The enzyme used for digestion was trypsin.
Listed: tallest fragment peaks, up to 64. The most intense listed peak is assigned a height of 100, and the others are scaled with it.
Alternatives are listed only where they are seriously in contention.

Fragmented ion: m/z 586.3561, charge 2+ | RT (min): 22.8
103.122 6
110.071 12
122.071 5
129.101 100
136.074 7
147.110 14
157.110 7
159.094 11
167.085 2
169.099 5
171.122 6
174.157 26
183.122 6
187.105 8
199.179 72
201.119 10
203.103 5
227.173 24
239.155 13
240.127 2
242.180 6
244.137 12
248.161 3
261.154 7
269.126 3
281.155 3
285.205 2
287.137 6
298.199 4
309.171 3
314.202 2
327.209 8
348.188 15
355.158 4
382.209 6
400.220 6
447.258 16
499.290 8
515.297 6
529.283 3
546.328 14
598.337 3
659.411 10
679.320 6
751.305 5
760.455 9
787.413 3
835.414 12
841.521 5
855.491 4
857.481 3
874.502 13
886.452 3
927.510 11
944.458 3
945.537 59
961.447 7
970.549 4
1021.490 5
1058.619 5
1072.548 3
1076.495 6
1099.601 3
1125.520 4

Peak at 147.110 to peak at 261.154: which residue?
Here the gap is 114.044, a match for asparagine (N) with its residue mass of 114.043.

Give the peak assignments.
y1 +K at 147.110, y2 +N at 261.154, y3 +S at 348.188, y4 +V at 447.258, y5 +V at 546.328, y6 +L at 659.411, y7 +T at 760.455, y8 +N at 874.502, y9 +A at 945.537, y10 +I at 1058.619, b2 +LI at 227.173, y1-H2O at 129.101, y8-NH3 at 857.481, y9-H2O at 927.510, a2 at 199.179, internal-ANT-H2O at 269.126, internal-ANT at 287.137, internal-IANT at 400.220

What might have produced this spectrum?
LIANTLVVSNK
ID confidence: near certain, 99%

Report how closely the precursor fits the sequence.
Computed m/z 586.3559, giving +0.4 ppm error.

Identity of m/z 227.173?
m/z 227.173, ion b2, the first 2 residues (LI), charge 1+.

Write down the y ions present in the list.
y1, y2, y3, y4, y5, y6, y7, y8, y9 and y10.